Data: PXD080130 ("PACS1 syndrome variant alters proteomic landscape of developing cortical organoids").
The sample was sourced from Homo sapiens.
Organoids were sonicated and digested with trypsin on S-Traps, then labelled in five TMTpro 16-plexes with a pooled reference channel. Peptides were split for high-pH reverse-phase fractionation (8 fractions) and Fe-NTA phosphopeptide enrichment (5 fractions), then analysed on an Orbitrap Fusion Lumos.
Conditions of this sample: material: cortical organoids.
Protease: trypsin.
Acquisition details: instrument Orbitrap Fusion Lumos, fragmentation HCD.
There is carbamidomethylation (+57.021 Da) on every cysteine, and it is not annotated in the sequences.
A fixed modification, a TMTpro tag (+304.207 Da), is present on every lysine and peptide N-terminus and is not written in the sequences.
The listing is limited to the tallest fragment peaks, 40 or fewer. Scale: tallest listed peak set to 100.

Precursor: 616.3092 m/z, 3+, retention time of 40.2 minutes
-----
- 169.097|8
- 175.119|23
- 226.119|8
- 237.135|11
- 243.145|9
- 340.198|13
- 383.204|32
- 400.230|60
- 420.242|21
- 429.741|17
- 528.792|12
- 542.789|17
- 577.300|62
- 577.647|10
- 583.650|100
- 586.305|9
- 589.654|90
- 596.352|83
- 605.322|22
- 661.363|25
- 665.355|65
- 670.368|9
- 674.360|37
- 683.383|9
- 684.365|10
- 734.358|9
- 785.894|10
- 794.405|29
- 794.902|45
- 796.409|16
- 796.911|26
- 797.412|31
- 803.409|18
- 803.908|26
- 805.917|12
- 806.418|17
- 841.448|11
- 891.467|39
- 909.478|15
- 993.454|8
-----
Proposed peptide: DAGGPRPES[Phospho]PVPAGR, firm, 99%
Molecular formula: C69[13C]7H125N22[15N]2O27P
Bonds covered: 7 of 14
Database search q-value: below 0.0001
Protein match: Phosphatidylserine synthase 2 (PTDSS2, Q9BVG9)
Residues: 8-22
Species: Homo sapiens
Order taken from the database: A2-G4, P5-R6, P7-E8, P10-V11, P12-G14
Annotated peaks: 175.119 = y1 | 400.230 = y4 | 596.352 = y6 | 420.242 = b1 | 605.322 = b4 | 429.741 = b6++ | 542.789 = b8++ | 383.204 = y4-NH3 | 891.467 = y9-H3PO4 | 665.355 = y14-H3PO4++ | 684.365 = b5-H2O | 841.448 = b6-NH3 | 577.300 = b9-H3PO4++ | 583.650 = precursor-H3PO4+++ | 169.097 = internal PA | 226.119 = internal PAG